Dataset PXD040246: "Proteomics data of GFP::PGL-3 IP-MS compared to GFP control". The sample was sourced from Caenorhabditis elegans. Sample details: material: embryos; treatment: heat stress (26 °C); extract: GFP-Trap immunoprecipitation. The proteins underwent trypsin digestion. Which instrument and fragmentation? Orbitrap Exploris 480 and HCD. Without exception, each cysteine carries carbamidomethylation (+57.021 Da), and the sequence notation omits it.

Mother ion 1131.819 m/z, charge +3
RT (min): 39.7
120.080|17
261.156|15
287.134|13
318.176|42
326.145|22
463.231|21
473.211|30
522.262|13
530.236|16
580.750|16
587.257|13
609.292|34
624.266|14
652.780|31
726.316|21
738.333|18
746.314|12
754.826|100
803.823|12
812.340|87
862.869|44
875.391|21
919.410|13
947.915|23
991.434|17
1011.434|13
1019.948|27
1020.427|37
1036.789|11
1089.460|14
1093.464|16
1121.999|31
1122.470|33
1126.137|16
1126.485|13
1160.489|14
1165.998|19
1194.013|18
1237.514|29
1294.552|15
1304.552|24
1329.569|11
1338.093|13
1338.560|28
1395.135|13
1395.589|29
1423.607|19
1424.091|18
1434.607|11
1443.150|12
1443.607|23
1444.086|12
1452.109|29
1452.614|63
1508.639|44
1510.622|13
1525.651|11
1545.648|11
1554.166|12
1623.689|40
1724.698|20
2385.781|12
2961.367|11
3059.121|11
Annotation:
120.080 immonium F
261.156 y3
287.134 b4
318.176 y4
326.145 b5-H2O
473.211 b6-H2O
522.262 y6
530.236 b7-H2O
580.750 y12^2+
587.257 b8-H2O
609.292 y7
624.266 y13^2+
652.780 y14^2+
726.316 y15^2+
738.333 y8
746.314 y16-NH3^2+
754.826 y16^2+
803.823 y17-NH3^2+
812.340 y17^2+
862.869 y18^2+
875.391 y9
919.410 y19^2+
947.915 y20^2+
991.434 y21^2+
1011.434 y22-NH3^2+
1019.948 y22^2+
1093.464 y23^2+
1121.999 y24^2+
1126.137 parent-NH3^3+
1160.489 y12
1194.013 y26^2+
1237.514 y27^2+
1294.552 y28^2+
1304.552 y14
1329.569 y29-NH3^2+
1338.093 y29^2+
1338.560 b16-NH3
1423.607 y31^2+
1434.607 y15-NH3
1443.607 y32-NH3^2+
1452.109 y32^2+
1452.614 y32^2+ isotope
1508.639 y16
1525.651 y33^2+
1545.648 y34-NH3^2+
1554.166 y34^2+
1623.689 y17
1724.698 y18
Plausible peptides: {"AGGTGFGGNSNSGSGFGSGLTN(deam)GFGSGNNHESGFGGGK": 0.99}
Mods: deamidation on N22 | Chemical formula: C140H201N45O55 | Calculated mass: 3392.4315 Da | Explained intensity: 81% | Cleavages seen: 27 of 37 | Protein: ATP-dependent RNA helicase glh-2 (glh-2, Q966L9) | Position in protein: 183-220 | Species: Caenorhabditis elegans | Order taken from the database: A1-T4, G8-N9, G13-S14, G27-N29, G33-F34, G36-K38